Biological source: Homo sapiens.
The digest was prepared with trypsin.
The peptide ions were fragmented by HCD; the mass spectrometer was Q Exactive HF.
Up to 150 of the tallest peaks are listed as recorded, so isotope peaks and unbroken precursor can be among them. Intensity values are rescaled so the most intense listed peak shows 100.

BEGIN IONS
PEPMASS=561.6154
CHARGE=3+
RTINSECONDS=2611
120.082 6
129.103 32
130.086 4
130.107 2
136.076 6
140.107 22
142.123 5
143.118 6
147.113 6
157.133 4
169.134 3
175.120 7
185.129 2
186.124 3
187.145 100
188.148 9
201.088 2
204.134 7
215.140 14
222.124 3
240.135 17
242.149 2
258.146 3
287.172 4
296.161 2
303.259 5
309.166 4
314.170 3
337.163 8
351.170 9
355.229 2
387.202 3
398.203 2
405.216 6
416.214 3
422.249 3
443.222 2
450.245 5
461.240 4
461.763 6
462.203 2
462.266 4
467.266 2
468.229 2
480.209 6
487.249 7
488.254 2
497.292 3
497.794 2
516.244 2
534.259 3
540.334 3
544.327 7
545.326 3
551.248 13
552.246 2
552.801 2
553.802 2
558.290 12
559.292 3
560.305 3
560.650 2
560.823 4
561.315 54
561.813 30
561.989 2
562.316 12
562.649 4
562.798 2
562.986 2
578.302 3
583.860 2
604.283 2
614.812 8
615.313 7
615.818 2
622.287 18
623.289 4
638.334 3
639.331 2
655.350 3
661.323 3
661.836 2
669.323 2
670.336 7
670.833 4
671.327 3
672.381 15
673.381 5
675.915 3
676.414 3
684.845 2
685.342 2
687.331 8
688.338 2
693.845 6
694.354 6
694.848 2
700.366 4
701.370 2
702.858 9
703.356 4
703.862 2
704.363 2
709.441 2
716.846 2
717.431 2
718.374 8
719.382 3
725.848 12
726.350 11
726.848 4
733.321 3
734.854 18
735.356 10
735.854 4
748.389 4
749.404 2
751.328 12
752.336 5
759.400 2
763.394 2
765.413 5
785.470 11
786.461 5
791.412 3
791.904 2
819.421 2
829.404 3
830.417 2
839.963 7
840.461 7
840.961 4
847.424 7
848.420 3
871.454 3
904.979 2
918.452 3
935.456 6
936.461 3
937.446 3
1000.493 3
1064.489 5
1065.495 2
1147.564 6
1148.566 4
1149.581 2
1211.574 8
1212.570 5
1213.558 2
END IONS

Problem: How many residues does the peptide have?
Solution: The peptide is 14 residues long.

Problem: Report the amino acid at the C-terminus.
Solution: Lysine, written K.

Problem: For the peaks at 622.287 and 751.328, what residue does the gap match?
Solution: The residue mass of glutamate (E) is 129.043, which matches the gap of 129.041.

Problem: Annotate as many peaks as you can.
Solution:
ion	m/z
y(1)	147.113
y(2)	204.134
y(3)	351.170
y(4)	480.209
y(5)	551.248
y(6)	622.287
y(7)	751.328
y(8)	935.456
y(8)++	468.229
y(9)	1064.489
y(10)	1211.574
y(11)++	670.336
y(12)++	734.854
b(2)	215.140
b(6)	748.389
y(1)-H2O	129.103
y(1)-NH3	130.086
y(2)-H2O	186.124
y(3)-CH4SO	287.172
y(4)-CH4SO	416.214
y(4)-H2O	462.203
y(5)-CH4SO	487.249
y(6)-H2O	604.283
y(7)-CH4SO	687.331
y(7)-H2O	733.321
y(8)-CH4SO	871.454
y(9)-CH4SO	1000.493
y(10)-CH4SO	1147.564
y(11)-CH4SO++	638.334
y(11)-H2O++	661.323
y(12)-CH4SO++	702.858
y(12)-H2O++	725.848
b(9)-NH3++	558.290
a(2)	187.145
int EA	201.088
int EK-H2O	240.135
int EK	258.146
int EK[Propionyl]-H2O	296.161
int EK[Propionyl]	314.170
int EKF-H2O	387.202
int EKF	405.216
int FEK[Propionyl]	461.240
int EKFE	534.259
imm(F)	120.082
y(1)-H2O M+1	130.107
a(2) M+1	188.148
y(5)-CH4SO M+1	488.254
y(6) M+1	623.289
y(11)++ M+1	670.833
y(7)-CH4SO M+1	688.338
y(12)-CH4SO++ M+1	703.356
y(12)-CH4SO++ M+2	703.862
y(12)-CH4SO++ M+3	704.363
y(12)-H2O++ M+1	726.350
y(12)-H2O++ M+2	726.848
y(12)++ M+1	735.356
y(12)++ M+2	735.854
y(7) M+1	752.336
y(8) M+1	936.461
y(9) M+1	1065.495
y(10)-CH4SO M+1	1148.566
y(10) M+1	1212.570

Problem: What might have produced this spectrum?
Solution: TIEKFEK[Propionyl]EAAEM[Oxidation]GK
Estimated probability: 0.90
Other candidates: nothing close